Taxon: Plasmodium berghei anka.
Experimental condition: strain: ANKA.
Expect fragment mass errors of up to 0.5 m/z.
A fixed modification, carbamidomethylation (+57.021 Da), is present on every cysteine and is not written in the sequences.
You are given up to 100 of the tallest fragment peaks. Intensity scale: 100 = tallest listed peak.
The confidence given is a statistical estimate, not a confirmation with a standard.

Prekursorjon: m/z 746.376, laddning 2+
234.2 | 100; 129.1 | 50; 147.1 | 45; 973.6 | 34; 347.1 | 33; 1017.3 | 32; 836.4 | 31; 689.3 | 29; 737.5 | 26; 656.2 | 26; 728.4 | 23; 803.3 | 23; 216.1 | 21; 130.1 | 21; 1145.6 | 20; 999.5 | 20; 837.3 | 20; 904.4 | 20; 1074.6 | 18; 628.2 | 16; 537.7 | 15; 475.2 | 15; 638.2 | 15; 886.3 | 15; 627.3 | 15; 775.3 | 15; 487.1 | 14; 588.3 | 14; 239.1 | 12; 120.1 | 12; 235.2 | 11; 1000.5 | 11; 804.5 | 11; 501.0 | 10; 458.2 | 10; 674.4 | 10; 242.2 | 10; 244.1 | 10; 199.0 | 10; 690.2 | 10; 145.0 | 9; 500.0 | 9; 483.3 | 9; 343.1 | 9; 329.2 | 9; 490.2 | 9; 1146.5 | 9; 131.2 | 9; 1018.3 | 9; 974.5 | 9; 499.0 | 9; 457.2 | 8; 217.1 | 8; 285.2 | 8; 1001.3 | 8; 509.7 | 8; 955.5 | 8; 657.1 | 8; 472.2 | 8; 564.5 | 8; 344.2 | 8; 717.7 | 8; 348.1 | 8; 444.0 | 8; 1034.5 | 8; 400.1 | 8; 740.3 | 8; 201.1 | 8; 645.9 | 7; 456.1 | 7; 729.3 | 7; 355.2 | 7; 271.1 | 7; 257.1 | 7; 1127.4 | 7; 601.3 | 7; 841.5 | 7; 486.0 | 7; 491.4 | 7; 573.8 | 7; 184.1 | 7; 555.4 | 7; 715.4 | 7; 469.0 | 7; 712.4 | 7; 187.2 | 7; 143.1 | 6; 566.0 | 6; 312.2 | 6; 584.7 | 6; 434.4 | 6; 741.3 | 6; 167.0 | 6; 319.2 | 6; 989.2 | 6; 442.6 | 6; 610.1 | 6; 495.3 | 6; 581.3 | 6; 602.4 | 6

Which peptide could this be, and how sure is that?
VIPDPS[+79.9663]NDVKLSK (99%)

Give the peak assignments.
147.1	y1
234.2	y2
347.1	y3
475.2	y4
1017.3	b9
1145.6	b10
129.1	y1-H2O
216.1	y2-H2O
329.2	y3-H2O
457.2	y4-H2O
458.2	y4-NH3
999.5	b9-H2O
1127.4	b10-H2O
689.3	y6 or b6
803.3	b7 or y7
737.5	precursor-H2O^2
1000.5	b9-H2O iso1
1018.3	b9 iso1
1146.5	b10 iso1

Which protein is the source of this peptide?
Sporozoite surface protein P36p (P52, Q4Z4D2), residues 245 to 257.